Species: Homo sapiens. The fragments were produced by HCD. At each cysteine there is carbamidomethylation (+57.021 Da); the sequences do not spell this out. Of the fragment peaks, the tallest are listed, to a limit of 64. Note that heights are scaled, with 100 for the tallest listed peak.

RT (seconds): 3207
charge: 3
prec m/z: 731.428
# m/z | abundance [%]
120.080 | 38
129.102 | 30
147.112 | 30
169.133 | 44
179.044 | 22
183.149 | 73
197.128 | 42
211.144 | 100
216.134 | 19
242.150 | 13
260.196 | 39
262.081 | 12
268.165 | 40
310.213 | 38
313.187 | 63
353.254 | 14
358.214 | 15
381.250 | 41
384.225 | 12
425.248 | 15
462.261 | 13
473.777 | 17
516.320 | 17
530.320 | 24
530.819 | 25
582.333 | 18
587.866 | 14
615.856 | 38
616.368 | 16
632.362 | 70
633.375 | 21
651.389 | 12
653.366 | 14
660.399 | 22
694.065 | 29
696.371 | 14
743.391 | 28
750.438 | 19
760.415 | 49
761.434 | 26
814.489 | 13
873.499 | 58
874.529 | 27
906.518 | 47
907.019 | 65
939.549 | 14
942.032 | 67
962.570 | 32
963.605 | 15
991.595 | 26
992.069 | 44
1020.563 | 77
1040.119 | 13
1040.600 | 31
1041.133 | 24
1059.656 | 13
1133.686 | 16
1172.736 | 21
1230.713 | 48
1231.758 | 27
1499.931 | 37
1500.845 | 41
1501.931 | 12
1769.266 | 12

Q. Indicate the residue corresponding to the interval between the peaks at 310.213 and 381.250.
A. Here the gap is 71.037, a match for alanine (A) with its residue mass of 71.037.

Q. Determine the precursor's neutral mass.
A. 2191.262 Da, obtained as 3 × (m/z − 1.00728).

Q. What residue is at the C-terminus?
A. K, that is, lysine.

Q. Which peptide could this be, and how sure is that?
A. LPVAPSKPTAPIFLQGLSDLK (confidence 99%)

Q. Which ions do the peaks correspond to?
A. {"imm(F)": 120.080, "y1-H2O": 129.102, "y1": 147.112, "int PV-CO": 169.133, "a2": 183.149, "int PV": 197.128, "b2": 211.144, "int SK": 216.134, "int LQ": 242.150, "y2": 260.196, "int PVA": 268.165, "b3": 310.213, "int PSK": 313.187, "a4": 353.254, "int PIF": 358.214, "b4": 381.250, "int APSK": 384.225, "y4": 462.261, "b11(2+)": 530.320, "b11(2+) isotope": 530.819, "y11(2+)": 615.856, "y6": 632.362, "y12(2+)": 651.389, "b13(2+)": 660.399, "y7-NH3": 743.391, "y14(2+)": 750.438, "y7": 760.415, "y15(2+)": 814.489, "y8": 873.499, "y17(2+)": 906.518, "y17(2+) isotope": 907.019, "y18(2+)": 942.032, "b10": 962.570, "y9": 1020.563, "y11": 1230.713}

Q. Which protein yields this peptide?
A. Myosin light chain kinase, smooth muscle (MYLK, Q15746), residues 613 to 633.

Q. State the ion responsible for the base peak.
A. m/z: 211.144 | Ion: b2 | Description: the first 2 residues (LP), charge 1+